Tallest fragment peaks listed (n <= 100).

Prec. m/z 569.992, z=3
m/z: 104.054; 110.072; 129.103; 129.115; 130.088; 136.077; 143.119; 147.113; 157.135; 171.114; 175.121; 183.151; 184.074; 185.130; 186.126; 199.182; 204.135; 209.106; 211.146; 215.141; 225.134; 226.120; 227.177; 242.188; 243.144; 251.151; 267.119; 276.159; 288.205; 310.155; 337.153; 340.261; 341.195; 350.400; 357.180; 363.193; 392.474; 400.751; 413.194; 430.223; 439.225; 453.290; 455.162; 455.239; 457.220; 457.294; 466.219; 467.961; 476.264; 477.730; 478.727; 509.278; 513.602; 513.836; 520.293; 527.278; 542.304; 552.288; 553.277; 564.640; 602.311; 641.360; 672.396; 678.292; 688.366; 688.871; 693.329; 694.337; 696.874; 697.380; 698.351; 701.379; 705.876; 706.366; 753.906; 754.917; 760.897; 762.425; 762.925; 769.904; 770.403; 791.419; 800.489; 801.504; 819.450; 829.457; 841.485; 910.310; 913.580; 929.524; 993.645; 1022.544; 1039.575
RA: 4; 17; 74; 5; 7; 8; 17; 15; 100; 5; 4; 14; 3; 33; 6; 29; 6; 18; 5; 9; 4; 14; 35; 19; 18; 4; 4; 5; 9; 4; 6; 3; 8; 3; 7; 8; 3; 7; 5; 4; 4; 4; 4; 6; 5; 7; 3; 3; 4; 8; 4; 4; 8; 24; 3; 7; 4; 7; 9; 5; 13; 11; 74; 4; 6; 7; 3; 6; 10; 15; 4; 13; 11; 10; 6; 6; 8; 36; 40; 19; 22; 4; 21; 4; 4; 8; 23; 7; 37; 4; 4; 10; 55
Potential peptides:
* AILENKPIQVFNHGK - 99%
Modifications: none; Chemical formula: C78H126N22O21; Theoretical neutral mass: 1706.9468 Da; Explained intensity: 43%; Bond coverage: 10 of 14; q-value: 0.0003; Observed mass: 1706.954 Da; Stretches of unproven order: A1-I2, N5-K6, P7-Q9
Interpreted peaks: imm H = 110.072; y1-H2O = 129.103; y1-NH3 = 130.088; y1 = 147.113; a2 = 157.135; b2 = 185.130; y2-H2O = 186.126; y2 = 204.135; y3 = 341.195; int LEN = 357.180; y4 = 455.239; y9^2 = 520.293; y5 = 602.311; y11^2 = 641.360; y12-H2O^2 = 696.874; y12-H2O^2+i = 697.380; y6 = 701.379; y12^2 = 705.876; y13-NH3^2 = 753.906; y13^2 = 762.425; y13^2+i = 762.925; y9-NH3 = 1022.544; y9 = 1039.575

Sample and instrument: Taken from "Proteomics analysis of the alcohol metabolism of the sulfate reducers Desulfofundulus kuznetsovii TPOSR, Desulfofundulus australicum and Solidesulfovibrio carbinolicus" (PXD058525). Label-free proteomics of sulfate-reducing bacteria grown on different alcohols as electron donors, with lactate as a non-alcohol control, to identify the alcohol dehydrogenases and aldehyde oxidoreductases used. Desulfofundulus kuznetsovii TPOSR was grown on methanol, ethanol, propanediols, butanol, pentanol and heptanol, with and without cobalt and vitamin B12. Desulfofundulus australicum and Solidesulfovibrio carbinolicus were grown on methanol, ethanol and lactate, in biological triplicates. Sample details: material: cells; genotype: wild type; treatment: electron donor: ethanol; dose: 20 mM; medium: sulfate basal medium with cobalt and vitamin B12; time: mid-exponential phase. The protease used was trypsin. These are HCD spectra acquired on Orbitrap Exploris 480.